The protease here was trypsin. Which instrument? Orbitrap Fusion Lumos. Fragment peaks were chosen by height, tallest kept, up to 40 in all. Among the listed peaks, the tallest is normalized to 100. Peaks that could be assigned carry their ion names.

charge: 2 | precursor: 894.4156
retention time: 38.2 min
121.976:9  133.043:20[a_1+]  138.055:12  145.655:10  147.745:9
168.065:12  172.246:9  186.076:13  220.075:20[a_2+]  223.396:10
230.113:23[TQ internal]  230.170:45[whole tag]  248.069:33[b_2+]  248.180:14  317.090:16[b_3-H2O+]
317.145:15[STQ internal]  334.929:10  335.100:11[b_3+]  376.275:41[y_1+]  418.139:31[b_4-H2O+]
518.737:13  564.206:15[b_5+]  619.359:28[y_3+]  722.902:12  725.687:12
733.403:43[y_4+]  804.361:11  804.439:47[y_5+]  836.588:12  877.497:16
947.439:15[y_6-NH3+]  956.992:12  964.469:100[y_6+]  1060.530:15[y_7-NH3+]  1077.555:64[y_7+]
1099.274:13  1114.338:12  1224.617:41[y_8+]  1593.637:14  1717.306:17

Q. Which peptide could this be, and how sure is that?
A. C[+57.0215]SSTQFLC[+57.0215]ANNEK[+229.1629], 99%

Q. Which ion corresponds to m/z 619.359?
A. The peak at m/z 619.359 is the ion y_3+, which here means the last 3 residues (NEK), charge 1+.

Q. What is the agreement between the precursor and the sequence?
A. A theoretical m/z of 894.4163 puts the error at -0.8 ppm.

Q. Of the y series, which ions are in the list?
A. y1, y3, y4, y5, y6, y7 and y8.